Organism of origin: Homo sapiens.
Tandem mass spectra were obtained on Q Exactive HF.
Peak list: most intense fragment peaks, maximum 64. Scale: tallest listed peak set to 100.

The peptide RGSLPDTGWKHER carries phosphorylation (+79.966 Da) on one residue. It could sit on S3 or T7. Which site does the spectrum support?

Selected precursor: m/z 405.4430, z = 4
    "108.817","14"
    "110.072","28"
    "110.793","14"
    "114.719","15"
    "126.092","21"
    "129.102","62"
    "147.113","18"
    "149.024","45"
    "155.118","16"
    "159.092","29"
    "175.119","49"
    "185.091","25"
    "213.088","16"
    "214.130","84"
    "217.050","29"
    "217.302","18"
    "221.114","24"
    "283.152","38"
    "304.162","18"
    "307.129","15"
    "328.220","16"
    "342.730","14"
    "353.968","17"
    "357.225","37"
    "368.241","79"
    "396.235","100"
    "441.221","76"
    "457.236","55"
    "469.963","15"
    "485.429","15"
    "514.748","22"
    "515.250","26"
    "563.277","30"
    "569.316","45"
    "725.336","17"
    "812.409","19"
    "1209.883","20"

Fits S3, not T7: y7 2+ at 457.236, y8 2+ at 514.748 and y9 2+ at 563.277. RGS(+79.97)LPDTGWKHER, modified at S3.

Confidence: 99%
Fragment ions: 175.119 is y1, 304.162 is y2, 441.221 is y3, 221.114 is y3 2+, 569.316 is y4, 457.236 is y7 2+, 514.748 is y8 2+, 563.277 is y9 2+, 214.130 is b2, 283.152 is b3-H3PO4, 396.235 is b4-H3PO4, 185.091 is internal PD-CO, 213.088 is internal PD, 110.072 is immonium H, 159.092 is immonium W, 515.250 is y8 2+ isotope